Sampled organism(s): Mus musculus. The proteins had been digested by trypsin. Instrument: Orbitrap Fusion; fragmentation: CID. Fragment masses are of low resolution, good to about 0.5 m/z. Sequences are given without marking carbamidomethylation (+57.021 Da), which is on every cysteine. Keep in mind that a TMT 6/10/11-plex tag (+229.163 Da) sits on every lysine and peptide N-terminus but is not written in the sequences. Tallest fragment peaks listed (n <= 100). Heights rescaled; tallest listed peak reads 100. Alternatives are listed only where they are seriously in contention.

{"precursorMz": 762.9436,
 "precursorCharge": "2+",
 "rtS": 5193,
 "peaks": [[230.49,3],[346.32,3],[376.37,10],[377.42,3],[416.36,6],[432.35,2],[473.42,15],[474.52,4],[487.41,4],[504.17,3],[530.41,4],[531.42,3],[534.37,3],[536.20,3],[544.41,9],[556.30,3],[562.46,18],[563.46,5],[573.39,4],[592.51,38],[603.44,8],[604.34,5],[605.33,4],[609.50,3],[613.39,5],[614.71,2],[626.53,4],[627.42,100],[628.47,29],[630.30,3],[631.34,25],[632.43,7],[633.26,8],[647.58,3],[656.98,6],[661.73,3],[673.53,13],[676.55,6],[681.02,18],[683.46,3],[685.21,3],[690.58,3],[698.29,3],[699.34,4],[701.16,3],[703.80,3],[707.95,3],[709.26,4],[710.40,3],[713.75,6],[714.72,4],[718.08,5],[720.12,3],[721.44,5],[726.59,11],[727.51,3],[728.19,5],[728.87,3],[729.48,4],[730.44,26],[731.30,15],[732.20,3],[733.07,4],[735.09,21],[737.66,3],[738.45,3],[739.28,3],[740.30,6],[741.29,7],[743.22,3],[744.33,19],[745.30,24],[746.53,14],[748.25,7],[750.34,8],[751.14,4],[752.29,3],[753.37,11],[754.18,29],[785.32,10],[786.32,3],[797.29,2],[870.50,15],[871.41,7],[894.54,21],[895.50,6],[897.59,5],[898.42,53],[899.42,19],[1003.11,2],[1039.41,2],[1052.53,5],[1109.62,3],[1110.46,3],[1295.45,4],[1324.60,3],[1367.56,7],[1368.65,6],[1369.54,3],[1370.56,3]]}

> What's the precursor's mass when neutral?
Subtract 1.00728 from the m/z and multiply the result by 2: 1523.873 Da.

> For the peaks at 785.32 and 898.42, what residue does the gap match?
gap=113.10; residue=leucine or isoleucine (L/I); residue mass=113.08

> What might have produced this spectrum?
- GEAGSPGIPGPK [0.99]

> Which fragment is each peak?
376.37 is y1 +K | 473.42 is y2 +P | 530.41 is y3 +G | 627.42 is y4 +P | 894.54 is y7 +PGI | 1109.62 is y10 +AGS | 416.36 is b2 +GE | 487.41 is b3 +A | 544.41 is b4 +G | 631.34 is b5 +S | 785.32 is b7 +PG | 898.42 is b8 +I | 1052.53 is b10 +PG | 609.50 is y4-18 | 613.39 is b5-18 | 603.44 is a5 | 870.50 is a8 | 754.18 is precursor-18^2 | 377.42 is y1 iso1 | 474.52 is y2 iso1 | 628.47 is y4 iso1 | 632.43 is b5 iso1 | 786.32 is b7 iso1 | 895.50 is y7 iso1 | 899.42 is b8 iso1 | 1110.46 is y10 iso1

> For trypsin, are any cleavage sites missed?
Zero missed sites.

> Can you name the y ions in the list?
y1, y2, y3, y4, y7 and y10.

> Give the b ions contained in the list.
b2, b3, b4, b5, b7, b8 and b10.

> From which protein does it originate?
Collagen alpha-1(III) chain (Col3a1, P08121), residues 449 to 460.